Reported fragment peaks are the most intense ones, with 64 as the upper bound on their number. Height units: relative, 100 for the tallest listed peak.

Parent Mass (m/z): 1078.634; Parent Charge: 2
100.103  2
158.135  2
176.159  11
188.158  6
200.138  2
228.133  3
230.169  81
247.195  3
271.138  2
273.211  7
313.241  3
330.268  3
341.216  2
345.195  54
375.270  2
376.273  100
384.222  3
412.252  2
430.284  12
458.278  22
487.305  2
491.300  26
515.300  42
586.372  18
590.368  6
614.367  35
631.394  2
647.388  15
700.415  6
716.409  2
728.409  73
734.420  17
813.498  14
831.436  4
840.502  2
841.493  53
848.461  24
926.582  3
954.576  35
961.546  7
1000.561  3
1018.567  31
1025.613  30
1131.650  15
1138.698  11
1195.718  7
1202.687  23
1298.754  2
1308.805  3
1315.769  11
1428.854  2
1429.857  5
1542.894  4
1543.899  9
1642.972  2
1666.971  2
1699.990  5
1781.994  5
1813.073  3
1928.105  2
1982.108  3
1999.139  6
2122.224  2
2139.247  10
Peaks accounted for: 376.273 (y1), 230.169 (whole tag), 728.409 (b5), 345.195 (b1), 841.493 (b6), 515.300 (b3), 954.576 (b7), 614.367 (b4), 1018.567 (y8), 1025.613 (b8), 491.300 (y2), 848.461 (y6), 1202.687 (y10), 458.278 (b2), 586.372 (a4), 734.420 (y5), 1131.650 (y9), 647.388 (y4), 813.498 (a6), 430.284 (a2), 1315.769 (y11), 1138.698 (b9), 961.546 (y7), 1195.718 (b10), 700.415 (a5), 590.368 (y3), 1542.894 (y13), 831.436 (y6-NH3), 228.133 (internal NI), 1308.805 (b11), 926.582 (a7), 384.222 (internal LGVN), 1000.561 (y8-H2O), 1428.854 (y12), 341.216 (internal NII), 271.138 (internal GVN), 1298.754 (y11-NH3), 412.252 (internal NIIA), 200.138 (internal NI-CO), 716.409 (y5-H2O), 487.305 (a3)
Peptide: (+229.16)-DLGVNIIALGINSGVDK(+229.16) 99%
Mods: a TMT 6/10/11-plex tag on the N-terminus and a TMT 6/10/11-plex tag on K17; Monoisotopic mass: 2155.2618 Da; Intensity explained: 90%; Bond coverage: 16 of 16; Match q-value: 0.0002; Protein match: Uncharacterized protein (NEMVEDRAFT_v1g207976, A7S7G8); Residues: 246-262; Species: Nematostella vectensis; Precursor neutral mass: 2155.253 Da; Stretches of unproven order: none

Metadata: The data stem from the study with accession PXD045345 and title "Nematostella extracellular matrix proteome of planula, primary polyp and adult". The specimen is from Nematostella vectensis. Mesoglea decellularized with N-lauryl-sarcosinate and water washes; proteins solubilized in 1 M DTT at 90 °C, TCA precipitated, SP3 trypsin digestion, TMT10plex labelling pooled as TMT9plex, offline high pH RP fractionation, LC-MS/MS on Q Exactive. Experimental condition: material: decellularized mesoglea (extracellular matrix). Proteolytic enzyme: trypsin. Note that the instrument was Q Exactive.